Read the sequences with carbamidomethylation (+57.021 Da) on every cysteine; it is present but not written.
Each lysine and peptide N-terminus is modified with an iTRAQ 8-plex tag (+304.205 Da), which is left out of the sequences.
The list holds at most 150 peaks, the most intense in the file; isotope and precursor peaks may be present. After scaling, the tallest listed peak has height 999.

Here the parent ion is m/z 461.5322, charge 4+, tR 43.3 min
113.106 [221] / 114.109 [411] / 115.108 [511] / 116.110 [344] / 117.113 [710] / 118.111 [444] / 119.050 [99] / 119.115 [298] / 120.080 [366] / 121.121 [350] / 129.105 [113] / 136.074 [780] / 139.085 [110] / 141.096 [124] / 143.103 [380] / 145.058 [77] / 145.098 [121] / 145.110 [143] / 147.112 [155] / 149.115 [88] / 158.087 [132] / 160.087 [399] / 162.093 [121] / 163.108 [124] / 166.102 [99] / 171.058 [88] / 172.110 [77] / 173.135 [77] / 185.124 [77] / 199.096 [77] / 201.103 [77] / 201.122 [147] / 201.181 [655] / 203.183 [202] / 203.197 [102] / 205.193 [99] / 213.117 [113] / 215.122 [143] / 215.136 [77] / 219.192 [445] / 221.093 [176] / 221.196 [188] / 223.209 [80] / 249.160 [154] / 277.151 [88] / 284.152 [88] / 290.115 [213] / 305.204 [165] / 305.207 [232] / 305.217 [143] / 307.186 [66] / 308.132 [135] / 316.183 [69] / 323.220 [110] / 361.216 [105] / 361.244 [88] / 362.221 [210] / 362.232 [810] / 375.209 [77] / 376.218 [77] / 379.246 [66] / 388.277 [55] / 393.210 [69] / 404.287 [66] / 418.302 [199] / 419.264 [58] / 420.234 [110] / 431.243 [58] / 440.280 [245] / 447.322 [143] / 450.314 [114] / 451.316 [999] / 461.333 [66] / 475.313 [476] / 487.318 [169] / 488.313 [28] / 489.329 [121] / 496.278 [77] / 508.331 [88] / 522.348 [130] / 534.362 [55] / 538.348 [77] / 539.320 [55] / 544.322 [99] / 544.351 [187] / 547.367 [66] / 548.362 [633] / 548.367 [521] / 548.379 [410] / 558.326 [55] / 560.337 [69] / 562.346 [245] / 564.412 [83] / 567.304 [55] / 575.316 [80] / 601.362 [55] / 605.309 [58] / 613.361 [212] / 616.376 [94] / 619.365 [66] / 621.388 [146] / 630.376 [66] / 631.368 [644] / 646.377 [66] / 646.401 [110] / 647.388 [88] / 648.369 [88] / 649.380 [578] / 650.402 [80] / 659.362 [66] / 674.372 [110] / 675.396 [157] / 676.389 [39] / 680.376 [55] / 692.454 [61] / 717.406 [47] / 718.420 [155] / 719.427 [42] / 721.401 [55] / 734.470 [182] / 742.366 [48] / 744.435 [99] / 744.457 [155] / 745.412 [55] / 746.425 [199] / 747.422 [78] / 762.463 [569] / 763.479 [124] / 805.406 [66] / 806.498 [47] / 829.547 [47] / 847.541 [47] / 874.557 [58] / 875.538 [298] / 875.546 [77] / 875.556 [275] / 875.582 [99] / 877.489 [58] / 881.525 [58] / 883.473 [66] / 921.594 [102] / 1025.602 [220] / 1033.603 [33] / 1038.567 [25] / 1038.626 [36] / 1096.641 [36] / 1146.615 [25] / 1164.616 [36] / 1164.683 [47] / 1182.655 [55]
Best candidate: GLSSLLYGSIPK (confident, 99%)
Elemental formula: C71[13C]14H143N19[15N]2O23; Theoretical neutral mass: 1842.1076 Da; Mass error: -4.3 ppm; Backbone bonds with an ion: 9 of 11; Source protein: Tricarboxylate transport protein, mitochondrial (Slc25a1, Q8JZU2); Protein positions: 86-97; Taxon: Mus musculus; Observed mass: 1842.100 Da; Residues whose order the peaks leave open: Y7-S9
Fragment ions:
- y1, 451.316
- b1, 362.232
- Imm-Y, 136.074
- tag reporter, 117.113
- b4-H2O, 631.368
- b4, 649.380
- b5, 762.463
- y2, 548.367
- tag reporter, 115.108
- b2, 475.313
- tag reporter, 118.111
- tag reporter, 114.109
- tag reporter, 121.121
- tag reporter, 116.110
- tag reporter, 119.115
- b3, 562.346
- tag reporter, 113.106
- a5, 734.470
- b5-H2O, 744.457
- a2, 447.322
- b6, 875.546
- b9, 1182.655
- y10-NH3++, 676.389

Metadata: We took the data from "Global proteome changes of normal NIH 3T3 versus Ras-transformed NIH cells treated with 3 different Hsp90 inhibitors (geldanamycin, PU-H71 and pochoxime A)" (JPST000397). Species of origin: Mus musculus. Recorded for this sample: material: cultured fibroblast cells; time: 24 h treatment; medium: DMEM with 10% fetal bovine serum; mixed in run: normal NIH-3T3 and Ras-transformed NIH-3T3 cells treated with vehicle (DMSO), geldanamycin, PU-H71 or pochoxime A. The protein sample was treated with trypsin for digestion. Tandem mass spectra were obtained on TripleTOF 5600.